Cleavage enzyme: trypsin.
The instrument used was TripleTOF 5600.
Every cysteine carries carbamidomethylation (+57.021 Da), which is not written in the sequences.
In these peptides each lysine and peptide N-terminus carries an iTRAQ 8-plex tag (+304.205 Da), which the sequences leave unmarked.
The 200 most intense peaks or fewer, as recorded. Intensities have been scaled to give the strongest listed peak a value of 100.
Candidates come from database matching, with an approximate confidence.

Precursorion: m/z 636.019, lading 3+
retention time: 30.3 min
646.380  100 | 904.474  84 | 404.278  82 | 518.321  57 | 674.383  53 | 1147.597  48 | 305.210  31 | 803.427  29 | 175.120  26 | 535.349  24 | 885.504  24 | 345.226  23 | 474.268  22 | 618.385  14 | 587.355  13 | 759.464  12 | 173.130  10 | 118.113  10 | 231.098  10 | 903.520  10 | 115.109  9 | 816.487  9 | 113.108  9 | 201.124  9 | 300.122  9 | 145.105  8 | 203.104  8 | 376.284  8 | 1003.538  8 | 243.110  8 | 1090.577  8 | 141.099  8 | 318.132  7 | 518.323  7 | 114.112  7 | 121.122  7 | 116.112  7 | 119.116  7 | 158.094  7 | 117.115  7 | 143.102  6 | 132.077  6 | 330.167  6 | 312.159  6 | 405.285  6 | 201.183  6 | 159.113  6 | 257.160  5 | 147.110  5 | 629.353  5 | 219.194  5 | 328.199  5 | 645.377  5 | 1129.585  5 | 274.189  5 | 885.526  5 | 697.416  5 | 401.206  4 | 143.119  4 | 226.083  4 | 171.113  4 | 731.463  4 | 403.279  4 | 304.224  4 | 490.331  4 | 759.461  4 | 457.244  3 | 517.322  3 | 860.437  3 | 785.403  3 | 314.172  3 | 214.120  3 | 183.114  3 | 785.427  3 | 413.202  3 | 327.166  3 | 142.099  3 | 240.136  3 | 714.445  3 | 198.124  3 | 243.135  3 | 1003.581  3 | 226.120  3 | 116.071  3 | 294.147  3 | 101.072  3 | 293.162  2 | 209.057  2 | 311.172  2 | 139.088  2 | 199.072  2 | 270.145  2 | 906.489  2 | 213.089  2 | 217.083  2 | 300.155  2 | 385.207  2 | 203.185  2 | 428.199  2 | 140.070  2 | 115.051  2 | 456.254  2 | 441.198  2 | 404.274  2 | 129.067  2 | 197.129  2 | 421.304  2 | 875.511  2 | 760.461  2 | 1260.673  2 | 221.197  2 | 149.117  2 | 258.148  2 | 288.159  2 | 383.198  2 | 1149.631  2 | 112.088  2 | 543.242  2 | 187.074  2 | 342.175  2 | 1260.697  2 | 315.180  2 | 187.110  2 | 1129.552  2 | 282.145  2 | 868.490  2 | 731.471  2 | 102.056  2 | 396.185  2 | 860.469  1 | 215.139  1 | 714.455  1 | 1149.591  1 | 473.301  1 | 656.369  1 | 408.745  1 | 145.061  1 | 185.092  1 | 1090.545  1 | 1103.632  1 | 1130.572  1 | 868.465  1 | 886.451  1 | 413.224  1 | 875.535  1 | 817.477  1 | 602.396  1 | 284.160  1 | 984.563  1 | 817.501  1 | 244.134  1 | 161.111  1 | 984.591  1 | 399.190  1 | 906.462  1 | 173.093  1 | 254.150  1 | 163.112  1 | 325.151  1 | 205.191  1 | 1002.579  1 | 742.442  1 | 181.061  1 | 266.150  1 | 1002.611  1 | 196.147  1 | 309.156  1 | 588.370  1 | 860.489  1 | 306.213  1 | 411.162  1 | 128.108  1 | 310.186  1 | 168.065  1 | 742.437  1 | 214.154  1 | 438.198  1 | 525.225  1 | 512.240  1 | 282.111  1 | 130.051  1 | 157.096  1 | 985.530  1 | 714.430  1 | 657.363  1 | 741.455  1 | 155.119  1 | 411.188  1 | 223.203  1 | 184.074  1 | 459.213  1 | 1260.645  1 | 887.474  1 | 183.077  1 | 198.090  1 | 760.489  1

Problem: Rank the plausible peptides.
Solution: VNQIGSVTESIEAVR [99%]

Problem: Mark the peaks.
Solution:
* 175.12 = y1
* 274.19 = y2
* 345.23 = y3
* 474.27 = y4
* 587.36 = y5
* 674.38 = y6
* 803.43 = y7
* 904.47 = y8
* 1003.54 = y9
* 1090.58 = y10
* 1147.60 = y11
* 1260.67 = y12
* 404.28 = b1
* 518.32 = b2
* 646.38 = b3
* 759.46 = b4
* 816.49 = b5
* 903.52 = b6
* 1002.58 = b7
* 1103.63 = b8
* 158.09 = y1-NH3
* 257.16 = y2-NH3
* 328.20 = y3-NH3
* 456.25 = y4-H2O
* 457.24 = y4-NH3
* 656.37 = y6-H2O
* 657.36 = y6-NH3
* 785.43 = y7-H2O
* 886.45 = y8-H2O
* 985.53 = y9-H2O
* 1129.59 = y11-H2O
* 1130.57 = y11-NH3
* 629.35 = b3-NH3
* 741.46 = b4-H2O
* 742.44 = b4-NH3
* 885.50 = b6-H2O
* 984.59 = b7-H2O
* 376.28 = a1
* 490.33 = a2
* 618.39 = a3
* 731.47 = a4
* 143.12 = int(IG-CO)
* 145.06 = int(GS)
* 171.11 = int(IG)
* 173.13 = int(VT-CO)
* 183.11 = int(VT-H2O)
* 199.07 = int(ES-H2O)
* 201.12 = int(VT)
* 203.10 = int(TE-CO)
* 213.09 = int(TE-H2O)
* 215.14 = int(IE-CO)
* 217.08 = int(ES)
* 231.10 = int(TE)
* 243.11 = int(NQ)
* 243.14 = int(IE)
* 282.15 = int(EAV-H2O)
* 300.16 = int(EAV)
* 314.17 = int(IEA)
* 318.13 = int(TES)
* 330.17 = int(VTE)
* 401.21 = int(SIEA)
* 101.07 = immonium Q
* 102.06 = immonium E
* 112.09 = immonium R-NH3
* 113.11 = reporter
* 114.11 = reporter
* 115.11 = reporter
* 116.11 = reporter
* 117.12 = reporter
* 118.11 = reporter
* 119.12 = reporter
* 121.12 = reporter
* 405.29 = b1 isotope
* 760.46 = b4 isotope

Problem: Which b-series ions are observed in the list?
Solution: b1, b2, b3, b4, b5, b6, b7 and b8.

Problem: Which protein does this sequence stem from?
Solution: phosphopyruvate hydratase (Ahy_B05g074162, A0A444YY24), residues 354 to 368; number of other genes with the same peptide: 3.

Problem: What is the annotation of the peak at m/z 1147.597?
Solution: The ion y11 accounts for m/z 1147.597: the last 11 residues (GSVTESIEAVR), charge 1+.

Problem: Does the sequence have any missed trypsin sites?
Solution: Zero missed sites.